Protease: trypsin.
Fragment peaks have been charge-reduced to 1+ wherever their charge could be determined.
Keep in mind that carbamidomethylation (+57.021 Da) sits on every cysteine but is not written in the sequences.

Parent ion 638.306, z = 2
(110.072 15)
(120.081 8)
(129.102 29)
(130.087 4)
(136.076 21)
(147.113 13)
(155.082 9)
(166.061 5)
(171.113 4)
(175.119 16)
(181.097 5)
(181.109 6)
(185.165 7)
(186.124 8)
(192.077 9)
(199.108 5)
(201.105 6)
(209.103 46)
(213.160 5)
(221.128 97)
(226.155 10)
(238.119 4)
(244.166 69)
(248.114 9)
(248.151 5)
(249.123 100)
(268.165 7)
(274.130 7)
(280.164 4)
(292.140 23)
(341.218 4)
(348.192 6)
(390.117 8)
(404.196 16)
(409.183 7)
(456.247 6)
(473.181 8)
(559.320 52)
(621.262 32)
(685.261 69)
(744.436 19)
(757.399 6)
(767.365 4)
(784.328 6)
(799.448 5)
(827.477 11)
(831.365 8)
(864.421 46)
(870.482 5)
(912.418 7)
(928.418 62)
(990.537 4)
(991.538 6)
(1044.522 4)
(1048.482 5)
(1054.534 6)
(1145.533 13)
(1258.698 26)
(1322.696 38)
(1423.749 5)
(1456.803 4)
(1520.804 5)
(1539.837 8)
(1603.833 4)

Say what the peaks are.
immonium F at 120.081 | y1-H2O at 129.102 | y1-NH3 at 130.087 | y1 at 147.113 | a2 at 221.128 | y2-H2O at 226.155 | y2 at 244.166 | b2 at 249.123 | b3 at 348.192 | y4 at 456.247 | int. PGGNM[+15.9949] at 473.181 | y8-CH4SO at 767.365 | y8 at 831.365 | y9-CH4SO at 864.421 | y9 at 928.418

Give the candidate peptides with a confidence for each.
TFVPGGNM[+15.9949]PDPK - very strong, 99%

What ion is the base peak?
The signal at m/z 249.123 corresponds to b2, namely the first 2 residues (TF), charge 1+.